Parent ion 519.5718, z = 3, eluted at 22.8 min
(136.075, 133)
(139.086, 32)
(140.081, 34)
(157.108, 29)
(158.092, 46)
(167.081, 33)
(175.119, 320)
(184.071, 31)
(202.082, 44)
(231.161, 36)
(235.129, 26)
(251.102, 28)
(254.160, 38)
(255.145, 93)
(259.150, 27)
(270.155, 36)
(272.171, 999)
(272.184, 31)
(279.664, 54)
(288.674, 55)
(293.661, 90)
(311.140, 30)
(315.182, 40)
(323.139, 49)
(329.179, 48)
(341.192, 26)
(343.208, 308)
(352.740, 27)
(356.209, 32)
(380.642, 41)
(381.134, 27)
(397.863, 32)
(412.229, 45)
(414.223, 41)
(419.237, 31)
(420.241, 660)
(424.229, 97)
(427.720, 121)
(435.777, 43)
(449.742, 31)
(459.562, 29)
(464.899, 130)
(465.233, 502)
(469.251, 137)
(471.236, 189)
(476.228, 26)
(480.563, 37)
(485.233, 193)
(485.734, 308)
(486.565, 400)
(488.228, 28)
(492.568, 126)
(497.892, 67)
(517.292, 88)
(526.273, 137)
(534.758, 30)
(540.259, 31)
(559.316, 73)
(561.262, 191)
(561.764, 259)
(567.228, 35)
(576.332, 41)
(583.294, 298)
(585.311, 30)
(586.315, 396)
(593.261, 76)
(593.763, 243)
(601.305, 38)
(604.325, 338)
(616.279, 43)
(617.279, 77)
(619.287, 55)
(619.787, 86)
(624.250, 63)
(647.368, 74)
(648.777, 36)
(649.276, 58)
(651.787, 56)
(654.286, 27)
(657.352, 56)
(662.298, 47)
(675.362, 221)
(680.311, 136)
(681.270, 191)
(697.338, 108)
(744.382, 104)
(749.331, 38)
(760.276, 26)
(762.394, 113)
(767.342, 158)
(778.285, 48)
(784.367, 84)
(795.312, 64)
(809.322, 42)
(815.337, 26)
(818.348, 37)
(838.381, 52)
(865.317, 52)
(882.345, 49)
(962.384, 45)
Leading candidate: [TMTpro]-DPSASNGGGS[Phospho]PAR (75%) or [TMTpro]-DPSASNGGGS[Phospho]APR (25%)
The peaks leave doubt about the order of one residue pair.
Interpreted peaks under the best match:
y1-18 157.108
y1-17 158.092
y1 175.119
y5-98(2+) 235.129
y3 343.208
y4-98 412.229
b1 420.241
y5-98 469.251
b2 517.292
y6-98 526.273
y5 567.228
a3 576.332
y7-98 583.294
b3-18 586.315
b3 604.325
y6 624.250
a4 647.368
b4-18 657.352
b4 675.362
y7 681.270
y8-98 697.338
b5-18 744.382
b5 762.394
y8-17 778.285
y9-98 784.367
y8 795.312
y9-17 865.317
y9 882.345

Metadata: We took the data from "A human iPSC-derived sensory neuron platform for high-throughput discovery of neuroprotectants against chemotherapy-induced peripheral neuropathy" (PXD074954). This one is from Homo sapiens. The study builds a human iPSC-derived sensory neuron model of paclitaxel-induced axon degeneration and screens kinase inhibitors for neuroprotection, identifying STE20 kinases (MAP4K4, MINK1, TNIK) as targets. This dataset holds the 24 high-pH reversed-phase fractions of one TMTpro 18plex phosphoproteome multiplex, in which the compared conditions are mixed within each run. Sample details: run type: fraction series; extract: Fe-NTA phosphopeptide enrichment; fraction: 7. Protease: trypsin. How were the spectra acquired? On Orbitrap Ascend, using HCD.